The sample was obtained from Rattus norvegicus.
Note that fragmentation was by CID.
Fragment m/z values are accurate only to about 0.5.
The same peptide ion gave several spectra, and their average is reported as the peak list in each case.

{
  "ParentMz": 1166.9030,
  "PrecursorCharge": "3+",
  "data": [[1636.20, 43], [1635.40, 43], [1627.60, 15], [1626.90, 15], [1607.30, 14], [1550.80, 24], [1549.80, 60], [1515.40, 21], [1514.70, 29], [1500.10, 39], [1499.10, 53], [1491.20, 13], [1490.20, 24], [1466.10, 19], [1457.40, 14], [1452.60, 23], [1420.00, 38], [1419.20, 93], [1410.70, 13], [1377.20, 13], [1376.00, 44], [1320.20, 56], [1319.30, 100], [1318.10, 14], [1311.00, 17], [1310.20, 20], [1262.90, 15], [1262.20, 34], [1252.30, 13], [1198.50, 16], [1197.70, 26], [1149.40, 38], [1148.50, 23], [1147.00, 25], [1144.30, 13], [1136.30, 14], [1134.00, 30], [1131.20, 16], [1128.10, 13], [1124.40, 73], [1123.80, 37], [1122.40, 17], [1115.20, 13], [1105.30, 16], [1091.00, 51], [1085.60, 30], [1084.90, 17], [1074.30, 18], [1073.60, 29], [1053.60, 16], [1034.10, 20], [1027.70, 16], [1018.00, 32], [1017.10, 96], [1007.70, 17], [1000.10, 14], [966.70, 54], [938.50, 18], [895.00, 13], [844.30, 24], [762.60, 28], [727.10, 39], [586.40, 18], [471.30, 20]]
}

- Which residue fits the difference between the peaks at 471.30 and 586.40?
  Subtraction gives 115.10, which matches the residue mass of aspartate (D) (115.03).

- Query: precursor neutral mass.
  Subtract 1.00728 from the m/z and multiply the result by 3: 3497.687 Da.

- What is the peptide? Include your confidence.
  * VEGDTC[Carbamidomethyl]SLNEFTITGSTYAPIGEVQKDDKPVK (prob. 0.99)

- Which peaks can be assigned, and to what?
  471.30 is y4, 586.40 is y5, 727.10 is y13^2, 762.60 is y14^2, 844.30 is b8-H2O or y15^2, 966.70 is y18^2, 1000.10 is y27^3, 1017.10 is y19^2, 1073.60 is y20^2, 1091.00 is y30^3, 1105.30 is b10, 1115.20 is y21-H2O^2, 1124.40 is y21^2, 1134.00 is y31^3, 1148.50 is b22-H2O^2, 1197.70 is y22^2, 1262.20 is y23^2, 1310.20 is y24-H2O^2, 1319.30 is y24^2, 1376.00 is y25^2, 1419.20 is y26^2, 1452.60 is y13, 1457.40 is b27^2, 1499.10 is y27^2, 1514.70 is b28^2, 1549.80 is y28^2, 1607.30 is y29^2, 1627.60 is b30^2

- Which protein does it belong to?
  Sarcoplasmic/endoplasmic reticulum calcium ATPase 2 (Atp2a2, P11507), residues 372 to 403.

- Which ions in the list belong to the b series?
  b10, b27, b28 and b30.

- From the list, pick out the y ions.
  y4, y5, y13, y14, y18, y19, y20, y21, y22, y23, y24, y25, y26, y27, y28, y29, y30 and y31.

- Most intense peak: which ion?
  That peak, m/z 1319.30, is y24^2: the last 24 residues (NEFTITGSTYAPIGEVQKDDKPVK), charge 2+.